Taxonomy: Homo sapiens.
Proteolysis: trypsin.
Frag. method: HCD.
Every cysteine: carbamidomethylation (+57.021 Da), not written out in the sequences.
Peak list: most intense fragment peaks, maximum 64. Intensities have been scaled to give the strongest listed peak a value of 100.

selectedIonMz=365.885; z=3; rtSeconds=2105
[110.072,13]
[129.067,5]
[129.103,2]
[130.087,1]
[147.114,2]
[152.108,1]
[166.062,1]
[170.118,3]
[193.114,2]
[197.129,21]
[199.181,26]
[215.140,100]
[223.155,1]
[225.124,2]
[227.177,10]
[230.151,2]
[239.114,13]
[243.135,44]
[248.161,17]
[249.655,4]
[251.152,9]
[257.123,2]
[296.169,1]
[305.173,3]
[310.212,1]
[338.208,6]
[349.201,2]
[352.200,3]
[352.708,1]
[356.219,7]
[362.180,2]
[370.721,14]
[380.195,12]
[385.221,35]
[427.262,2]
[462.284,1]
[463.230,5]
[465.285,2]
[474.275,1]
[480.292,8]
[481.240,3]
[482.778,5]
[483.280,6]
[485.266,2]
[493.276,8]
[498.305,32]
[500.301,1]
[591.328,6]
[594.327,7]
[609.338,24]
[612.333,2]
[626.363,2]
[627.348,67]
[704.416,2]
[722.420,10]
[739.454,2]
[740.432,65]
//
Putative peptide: LEILQ(+0.98)IHTK
Confidence in the match: near certain
Molecular formula: C50H86N12O15; Calculated mass: 1094.6336 Da; Cleavages seen: 7 of 8; Source protein: Transitional endoplasmic reticulum ATPase (VCP, P55072); Position in protein: 378-386; Protein's organism: Homo sapiens; Precursor neutral mass: 1094.633 Da; Order not fixed by the main ion series: L1-E2
Peak labels:
215.14: a2
627.35: y5
740.43: y6
243.14: b2
385.22: y3
498.31: y4
199.18: int IL-CO
609.34: y5-H2O
248.16: y2
370.72: y6++
239.11: int HT
110.07: immonium H
380.20: int Q(+0.98)IH
722.42: y6-H2O
227.18: int IL
251.15: int IH
480.29: y4-H2O
493.28: int LQ(+0.98)IH
356.22: b3
338.21: b3-H2O
482.78: y8-H2O++
249.66: y4++
352.20: int IHT
305.17: y5-H2O++
481.24: int Q(+0.98)IHT
427.26: y7++
225.12: b2-H2O
147.11: y1
230.15: y2-H2O
129.10: y1-H2O
193.11: y3++
485.27: int EILQ(+0.98)
223.16: int IH-CO
130.09: y1-NH3